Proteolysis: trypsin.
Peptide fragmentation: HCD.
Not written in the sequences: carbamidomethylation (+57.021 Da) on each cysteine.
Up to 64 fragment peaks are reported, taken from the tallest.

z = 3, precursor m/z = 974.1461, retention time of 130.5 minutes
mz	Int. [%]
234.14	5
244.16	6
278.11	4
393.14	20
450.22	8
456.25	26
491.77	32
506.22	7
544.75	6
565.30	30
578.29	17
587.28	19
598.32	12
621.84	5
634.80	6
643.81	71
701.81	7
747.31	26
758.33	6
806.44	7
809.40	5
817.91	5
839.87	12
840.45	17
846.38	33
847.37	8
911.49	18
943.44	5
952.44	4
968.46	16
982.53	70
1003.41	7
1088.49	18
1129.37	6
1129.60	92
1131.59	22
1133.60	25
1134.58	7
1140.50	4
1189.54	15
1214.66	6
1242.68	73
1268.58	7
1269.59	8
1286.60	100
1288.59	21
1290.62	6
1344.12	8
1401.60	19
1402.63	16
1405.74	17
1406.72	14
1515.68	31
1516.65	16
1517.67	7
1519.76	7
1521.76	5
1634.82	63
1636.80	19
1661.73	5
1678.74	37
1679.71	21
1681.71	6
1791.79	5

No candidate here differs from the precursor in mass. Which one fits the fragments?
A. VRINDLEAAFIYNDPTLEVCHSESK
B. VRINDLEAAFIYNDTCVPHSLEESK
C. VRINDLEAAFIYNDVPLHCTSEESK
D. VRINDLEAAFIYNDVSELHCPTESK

VRINDLEAAFIYNDPTLEVCHSESK (A). The b and y ion matches total 30 for A, 23 for B, 23 for C and 23 for D.

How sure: very strong
Labelled peaks: y2 234.14, internal YN 278.11, internal YND 393.14, y4 450.22, b8^2+ 456.25, b9^2+ 491.77, internal IYND 506.22, y9^2+ 544.75, b10^2+ 565.30, y5 587.28, b5 598.32, b11^2+ 621.84, y11-H2O^2+ 634.80, y11^2+ 643.81, y6 747.31, y13^2+ 758.33, b14-NH3^2+ 809.40, b14^2+ 817.91, y14^2+ 839.87, b7 840.45, y7 846.38, b8 911.49, precursor-NH3^3+ 968.46, b9 982.53, y9 1088.49, b10 1129.60, y10 1189.54, b11 1242.68, y11-H2O 1268.58, y11-NH3 1269.59, y11 1286.60, b23^2+ 1344.12, y12 1401.60, y24-NH3^2+ 1402.63, b12 1405.74, y13 1515.68, b13 1519.76, b14 1634.82, y14-NH3 1661.73, y14 1678.74, y15 1791.79